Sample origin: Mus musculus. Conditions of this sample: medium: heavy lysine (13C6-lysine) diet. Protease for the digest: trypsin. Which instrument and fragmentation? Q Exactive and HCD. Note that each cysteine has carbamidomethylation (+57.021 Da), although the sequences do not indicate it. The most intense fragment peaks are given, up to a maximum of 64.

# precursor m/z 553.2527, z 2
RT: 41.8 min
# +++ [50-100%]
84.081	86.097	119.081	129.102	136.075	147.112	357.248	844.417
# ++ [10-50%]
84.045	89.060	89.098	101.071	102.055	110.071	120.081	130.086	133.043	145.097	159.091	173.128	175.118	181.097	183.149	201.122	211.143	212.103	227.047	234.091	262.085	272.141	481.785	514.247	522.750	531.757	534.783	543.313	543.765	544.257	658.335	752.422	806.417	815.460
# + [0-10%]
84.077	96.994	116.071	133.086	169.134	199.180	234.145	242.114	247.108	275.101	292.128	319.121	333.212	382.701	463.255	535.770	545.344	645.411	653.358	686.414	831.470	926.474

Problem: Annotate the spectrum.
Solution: 84.08: immonium K-NH3, 86.10: immonium L/I, 129.10: y1-H2O+, 130.09: y1-NH3+, 133.04: immonium C(cam), 147.11: y1+, 159.09: immonium W, 234.09: a2+, 262.09: b2+, 357.25: y3+, 543.31: y5+, 658.34: y6+, 844.42: y7+

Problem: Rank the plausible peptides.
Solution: TCWDADPLK
Estimated probability: 99%

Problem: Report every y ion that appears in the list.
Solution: y1, y3, y5, y6 and y7.

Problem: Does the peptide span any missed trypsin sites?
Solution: Missed sites: 0.

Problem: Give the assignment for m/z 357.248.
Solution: The peak at m/z 357.248 comes from y3+, that is, the last 3 residues (PLK), charge 1+.